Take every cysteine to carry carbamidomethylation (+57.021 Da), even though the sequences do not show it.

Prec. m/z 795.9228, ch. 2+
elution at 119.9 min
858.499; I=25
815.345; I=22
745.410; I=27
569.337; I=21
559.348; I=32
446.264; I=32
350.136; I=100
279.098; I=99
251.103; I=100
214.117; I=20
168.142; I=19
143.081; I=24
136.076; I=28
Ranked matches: {"DYAAAAGILADLGIEK": 0.90}
Calculated mass: 1589.8301 Da; Error: +0.6 ppm; Explained intensity: 89%; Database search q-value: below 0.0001; Order taken from the database: D1-Y2, A4-I8, A10-D11, G13-K16
Fragment ions: 446.264 [y4] | 559.348 [y5] | 745.410 [y7] | 858.499 [y8] | 279.098 [b2] | 350.136 [b3] | 251.103 [a2] | 143.081 [AA internal] | 214.117 [AAA internal] | 136.076 [immonium Y]

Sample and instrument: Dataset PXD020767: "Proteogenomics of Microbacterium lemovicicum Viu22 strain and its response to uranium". Origin (species): Microbacterium sp. LEw-1055. The sample: strain: Viu22. Protein cleavage by trypsin. Instrument used: Q Exactive HF.